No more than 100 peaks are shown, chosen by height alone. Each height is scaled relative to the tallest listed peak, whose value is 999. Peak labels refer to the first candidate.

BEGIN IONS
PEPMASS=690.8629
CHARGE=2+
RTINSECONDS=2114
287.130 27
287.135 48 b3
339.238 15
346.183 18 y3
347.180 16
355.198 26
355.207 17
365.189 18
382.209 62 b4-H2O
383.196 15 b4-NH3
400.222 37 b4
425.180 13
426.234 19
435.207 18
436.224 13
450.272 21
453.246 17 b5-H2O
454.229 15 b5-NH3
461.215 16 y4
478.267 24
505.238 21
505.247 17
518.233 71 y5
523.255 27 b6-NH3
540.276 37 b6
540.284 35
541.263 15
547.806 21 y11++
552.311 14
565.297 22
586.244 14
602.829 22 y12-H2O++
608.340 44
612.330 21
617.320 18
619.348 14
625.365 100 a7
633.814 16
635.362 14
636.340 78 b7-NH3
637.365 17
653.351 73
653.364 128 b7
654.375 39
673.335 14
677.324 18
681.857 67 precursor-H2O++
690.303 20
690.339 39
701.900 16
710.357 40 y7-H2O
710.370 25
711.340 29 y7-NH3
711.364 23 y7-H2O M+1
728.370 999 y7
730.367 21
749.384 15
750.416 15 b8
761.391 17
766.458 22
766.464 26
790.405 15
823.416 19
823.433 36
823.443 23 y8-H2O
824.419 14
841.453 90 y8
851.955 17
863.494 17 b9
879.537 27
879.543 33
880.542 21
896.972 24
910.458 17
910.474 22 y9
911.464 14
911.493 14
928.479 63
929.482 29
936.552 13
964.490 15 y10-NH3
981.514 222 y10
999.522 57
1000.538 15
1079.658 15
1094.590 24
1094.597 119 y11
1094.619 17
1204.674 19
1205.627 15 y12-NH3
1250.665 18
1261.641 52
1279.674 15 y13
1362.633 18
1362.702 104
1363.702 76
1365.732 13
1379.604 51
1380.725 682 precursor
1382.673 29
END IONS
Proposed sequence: TGQLAS[-18.0106]IPIGDNGR
Match probability: 80%
Neutral mass: 1379.711 Da

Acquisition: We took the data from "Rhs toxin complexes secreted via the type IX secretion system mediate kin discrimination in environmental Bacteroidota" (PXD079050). Sampled organism(s): Chryseobacterium nematophagum. Conditions of this sample: material: culture supernatant (secreted proteins); genotype: wild type; time: overnight culture; extract: TCA precipitation. Protease: trypsin. Instrument: timsTOF HT.